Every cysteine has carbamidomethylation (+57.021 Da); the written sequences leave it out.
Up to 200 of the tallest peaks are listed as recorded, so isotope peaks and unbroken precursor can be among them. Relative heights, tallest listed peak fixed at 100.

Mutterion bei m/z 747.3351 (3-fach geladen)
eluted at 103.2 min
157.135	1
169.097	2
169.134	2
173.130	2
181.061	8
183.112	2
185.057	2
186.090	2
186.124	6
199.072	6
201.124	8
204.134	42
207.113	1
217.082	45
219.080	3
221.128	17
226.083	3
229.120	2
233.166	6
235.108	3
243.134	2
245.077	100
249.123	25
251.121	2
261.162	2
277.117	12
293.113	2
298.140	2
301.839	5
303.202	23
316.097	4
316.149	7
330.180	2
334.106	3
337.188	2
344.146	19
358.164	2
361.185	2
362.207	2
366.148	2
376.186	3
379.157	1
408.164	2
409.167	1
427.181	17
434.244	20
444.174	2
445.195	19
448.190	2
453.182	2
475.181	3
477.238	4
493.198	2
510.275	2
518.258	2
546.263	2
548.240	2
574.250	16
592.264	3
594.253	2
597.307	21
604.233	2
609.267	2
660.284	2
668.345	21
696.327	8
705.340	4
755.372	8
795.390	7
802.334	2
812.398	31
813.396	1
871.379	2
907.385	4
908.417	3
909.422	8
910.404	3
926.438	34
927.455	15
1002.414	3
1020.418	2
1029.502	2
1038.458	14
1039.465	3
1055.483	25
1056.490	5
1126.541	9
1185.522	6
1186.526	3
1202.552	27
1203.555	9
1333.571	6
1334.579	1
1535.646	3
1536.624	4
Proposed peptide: DEVTFLDSMFENGSAYMVGK 0.99
Modified residues: none; Theoretical neutral mass: 2238.9813 Da; Share of listed intensity explained: 83%; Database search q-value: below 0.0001
Matched peaks: 173.130 is int(VT-CO), 183.112 is int(VT-H2O), 186.124 is y2-H2O, 201.124 is int(VT), 204.134 is y2, 207.113 is int(AY-CO), 217.082 is a2, 219.080 is int(SM), 221.128 is int(TF-CO), 229.120 is int(EV), 233.166 is int(FL-CO), 235.108 is int(AY), 245.077 is b2, 249.123 is int(TF), 261.162 is int(FL), 277.117 is int(FE), 303.202 is y3, 316.097 is int(DSM-H2O), 316.149 is a3, 334.106 is int(DSM), 344.146 is b3, 362.207 is int(TFL), 366.148 is int(SMF), 376.186 is int(FLD), 427.181 is b4-H2O, 434.244 is y4, 445.195 is b4, 453.182 is int(SAYM), 477.238 is int(EVTF), 574.250 is b5-H2O, 592.264 is b5, 597.307 is y5, 668.345 is y6, 705.340 is b6, 755.372 is y7, 812.398 is y8, 813.396 is y8 iso1, 908.417 is y9-H2O, 909.422 is y9-NH3, 926.438 is y9, 1020.418 is b9-H2O, 1038.458 is b9, 1039.465 is b9 iso1, 1055.483 is y10, 1056.490 is y10 iso1, 1185.522 is b10, 1186.526 is b10 iso1, 1202.552 is y11, 1203.555 is y11 iso1, 1333.571 is y12, 1334.579 is y12 iso1, 1535.646 is y14

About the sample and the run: The sample derives from Sordaria macrospora. Recorded for this sample: strain: R19027 (wild type); genotype: wild type; genome: PRJNA391581; material: mycelium; time: 7 days; medium: BMM liquid medium; method: trypsin digestion, pH 8. Protease used: trypsin.